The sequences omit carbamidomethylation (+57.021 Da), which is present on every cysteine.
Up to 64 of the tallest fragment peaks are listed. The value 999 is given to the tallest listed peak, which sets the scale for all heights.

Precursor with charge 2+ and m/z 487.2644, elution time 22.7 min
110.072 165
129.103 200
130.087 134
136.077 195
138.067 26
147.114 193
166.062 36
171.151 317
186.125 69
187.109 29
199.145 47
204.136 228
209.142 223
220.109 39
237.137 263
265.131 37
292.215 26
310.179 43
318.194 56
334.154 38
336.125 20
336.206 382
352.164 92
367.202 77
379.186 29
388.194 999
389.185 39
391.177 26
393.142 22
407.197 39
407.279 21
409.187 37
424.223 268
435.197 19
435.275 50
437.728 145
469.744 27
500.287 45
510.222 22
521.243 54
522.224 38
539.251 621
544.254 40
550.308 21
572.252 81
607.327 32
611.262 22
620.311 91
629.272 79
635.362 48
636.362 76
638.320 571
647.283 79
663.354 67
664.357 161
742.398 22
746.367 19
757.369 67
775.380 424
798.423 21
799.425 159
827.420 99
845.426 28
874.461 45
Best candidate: VVHVN(deam)GYGK, probability 99%
Formula: C44H68N12O13
Theoretical neutral mass: 972.5029 Da
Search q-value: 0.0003
Species: Homo sapiens
Observed mass: 972.514 Da
Peaks accounted for: immonium H 110.072, y1-H2O 129.103, y1-NH3 130.087, immonium Y 136.077, y1 147.114, a2 171.151, y2-H2O 186.125, y2-NH3 187.109, b2 199.145, y2 204.136, int(VH-CO) 209.142, int(VH) 237.137, b3-H2O 318.194, b3 336.206, int(HVN(deam)) 352.164, y3 367.202, y7++ 388.194, int(N(deam)GYG) 393.142, y4-NH3 407.197, a4 407.279, int(HVN(deam)G) 409.187, y4 424.223, b4 435.275, y8++ 437.728, y5-NH3 522.224, y5 539.251, b5 550.308, b6 607.327, y6 638.320, y7 775.380

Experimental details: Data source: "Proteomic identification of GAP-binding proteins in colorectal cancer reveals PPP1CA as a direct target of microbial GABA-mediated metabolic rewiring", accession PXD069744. Sample from Homo sapiens. Sample details: strain: RKO; material: cell lysate; health: colorectal cancer; treatment: vehicle (DMSO). The proteins underwent trypsin digestion. Fragment spectra were generated by HCD and measured on Orbitrap Fusion Lumos.